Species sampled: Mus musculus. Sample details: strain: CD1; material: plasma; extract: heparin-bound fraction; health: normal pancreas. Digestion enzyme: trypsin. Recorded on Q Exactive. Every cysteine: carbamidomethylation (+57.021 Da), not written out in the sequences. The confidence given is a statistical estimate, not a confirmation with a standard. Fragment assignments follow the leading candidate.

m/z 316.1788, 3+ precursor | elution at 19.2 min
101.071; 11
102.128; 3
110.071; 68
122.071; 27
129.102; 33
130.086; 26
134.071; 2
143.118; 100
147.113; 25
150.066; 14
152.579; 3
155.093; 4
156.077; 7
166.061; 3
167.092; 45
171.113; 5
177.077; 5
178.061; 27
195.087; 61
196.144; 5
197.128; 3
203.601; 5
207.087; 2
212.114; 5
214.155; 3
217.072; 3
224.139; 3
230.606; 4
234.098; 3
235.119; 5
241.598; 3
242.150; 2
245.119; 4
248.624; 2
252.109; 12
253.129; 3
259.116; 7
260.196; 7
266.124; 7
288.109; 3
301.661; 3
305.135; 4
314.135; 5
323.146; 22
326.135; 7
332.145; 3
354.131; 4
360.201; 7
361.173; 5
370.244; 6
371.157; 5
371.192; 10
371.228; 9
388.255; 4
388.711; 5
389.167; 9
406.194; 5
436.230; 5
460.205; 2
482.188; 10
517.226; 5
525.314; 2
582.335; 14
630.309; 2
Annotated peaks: 147.113 [y1 +K]; 260.196 [y2 +L]; 388.255 [y3 +Q]; 525.314 [y4 +H]; 582.335 [y5 +G]; 360.201 [y6^2 +H]; 388.711 [y7^2 +G]; 171.113 [b2 +GL]; 129.102 [y1-18]; 130.086 [y1-17]; 370.244 [y3-18]; 371.228 [y3-17]; 143.118 [a2]; 252.109 [internal GHG]; 323.146 [internal GHQ]; 332.145 [internal HGH]; 389.167 [internal GHGH]; 436.230 [internal GHQL]; 460.205 [internal HGHQ]; 101.071 [Q immonium]; 110.071 [H immonium]
Top candidate: GLGHGHQLK (near certain, 99%)
Modified residues: none; Molecular formula: C41H67N15O11; Explained intensity: 53%; Cleavages seen: 7 of 8; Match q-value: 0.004; Taxon: Mus musculus; Specificity: one end was not made by the enzyme; Residues whose order the peaks leave open: G1-L2